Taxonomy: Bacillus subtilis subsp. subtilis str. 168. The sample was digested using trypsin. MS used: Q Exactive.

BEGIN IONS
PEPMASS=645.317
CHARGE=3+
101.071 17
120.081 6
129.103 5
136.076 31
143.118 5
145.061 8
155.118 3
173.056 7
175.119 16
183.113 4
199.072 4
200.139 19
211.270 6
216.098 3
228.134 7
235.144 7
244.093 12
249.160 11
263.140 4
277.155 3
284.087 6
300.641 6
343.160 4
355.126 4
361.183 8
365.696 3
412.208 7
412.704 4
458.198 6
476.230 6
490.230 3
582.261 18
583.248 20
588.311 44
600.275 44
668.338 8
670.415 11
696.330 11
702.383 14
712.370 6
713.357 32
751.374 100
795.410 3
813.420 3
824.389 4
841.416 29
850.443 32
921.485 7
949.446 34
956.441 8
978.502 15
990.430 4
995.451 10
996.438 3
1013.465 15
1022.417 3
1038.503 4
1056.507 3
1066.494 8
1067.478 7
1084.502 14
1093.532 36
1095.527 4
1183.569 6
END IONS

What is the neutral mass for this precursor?
Subtract 1.00728 from the m/z and multiply the result by 3: 1932.929 Da.

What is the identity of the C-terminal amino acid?
R (arginine).

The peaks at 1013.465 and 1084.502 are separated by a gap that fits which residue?
The separation is 71.037, consistent with alanine (A) at residue mass 71.037.

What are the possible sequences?
QAREDIQN(+0.98)GAVYINGER, confident

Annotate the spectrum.
y1 175.119; y3 361.183; y5 588.311; y6 751.374; y7 850.443; y8 921.485; y9 978.502; y10 1093.532; b5 600.275; b5++ 300.641; b6 713.357; b7 841.416; b8 956.441; b9 1013.465; b10 1084.502; b11 1183.569; y4-NH3 458.198; b5-H2O 582.261; b5-NH3 583.248; b6-NH3 696.330; b7-NH3 824.389; b7-H2O++ 412.208; b9-H2O 995.451; b9-NH3 996.438; b10-H2O 1066.494; b10-NH3 1067.478; a1 101.071; a7 813.420; a10 1056.507; int. N(+0.98)G-CO 145.061; int. N(+0.98)G 173.056; int. IN-CO 200.139; int. QN(+0.98)-CO 216.098; int. IN 228.134; int. VY-CO 235.144; int. QN(+0.98) 244.093; int. YI-CO 249.160; int. VY 263.140; int. YI 277.155; int. N(+0.98)GAV 343.160; immonium Y 136.076

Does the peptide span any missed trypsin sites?
Missed cleavage count: 1; located after R3.

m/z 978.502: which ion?
What appears at m/z 978.502 is y9, namely the last 9 residues (GAVYINGER), charge 1+.